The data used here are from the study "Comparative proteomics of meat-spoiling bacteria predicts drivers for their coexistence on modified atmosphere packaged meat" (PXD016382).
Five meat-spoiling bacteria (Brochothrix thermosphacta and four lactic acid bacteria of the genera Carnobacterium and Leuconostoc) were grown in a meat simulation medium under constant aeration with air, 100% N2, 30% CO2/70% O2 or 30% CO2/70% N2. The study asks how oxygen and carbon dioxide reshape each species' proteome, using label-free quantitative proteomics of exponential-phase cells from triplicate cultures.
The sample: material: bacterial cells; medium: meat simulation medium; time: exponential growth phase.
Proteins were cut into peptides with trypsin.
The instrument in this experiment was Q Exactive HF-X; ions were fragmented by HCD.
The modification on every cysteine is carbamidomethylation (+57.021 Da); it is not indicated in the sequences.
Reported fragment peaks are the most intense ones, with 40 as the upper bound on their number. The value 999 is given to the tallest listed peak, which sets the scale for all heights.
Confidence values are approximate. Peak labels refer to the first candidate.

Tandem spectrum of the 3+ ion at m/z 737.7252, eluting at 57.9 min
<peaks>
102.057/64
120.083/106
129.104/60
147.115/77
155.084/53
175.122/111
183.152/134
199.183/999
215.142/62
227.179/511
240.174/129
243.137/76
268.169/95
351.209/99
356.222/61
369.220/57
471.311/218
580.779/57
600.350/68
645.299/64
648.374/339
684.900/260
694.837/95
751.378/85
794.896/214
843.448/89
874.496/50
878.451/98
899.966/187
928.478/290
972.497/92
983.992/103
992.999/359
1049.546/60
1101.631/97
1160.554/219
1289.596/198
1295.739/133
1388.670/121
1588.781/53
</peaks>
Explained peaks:
mz,ion
175.122,y1 +R
471.311,y4 +PAK
600.350,y5 +E
843.448,y7 +NE
972.497,y8 +E
1160.554,y10 +GM
580.779,y10²⁺
1289.596,y11 +E
645.299,y11²⁺
1388.670,y12 +V
694.837,y12²⁺
751.378,y13²⁺ +L
1588.781,y14 +S
794.896,y14²⁺
899.966,y16²⁺ +PI
928.478,y17²⁺ +G
992.999,y18²⁺ +E
1049.546,y19²⁺ +L
227.179,b2 +LL
356.222,b3 +E
983.992,y18-H2O²⁺
199.183,a2
155.084,internal GP
215.142,internal LE-CO
243.137,internal LE
268.169,internal GPI
102.057,E immonium
Leading candidate: LLEGPISLVEGMENEEPAKR
How sure: secure, 99%
Elemental formula: C95H159N25O33S; Matched intensity: 74%; From protein: Rrf2 family transcriptional regulator (cymR, A0A1D2KB65); Residues: 82-101; Species: Brochothrix thermosphacta; Precursor neutral mass: 2210.154 Da; Residues whose order the peaks leave open: P5-I6, G11-M12, N14-E15, P17-K19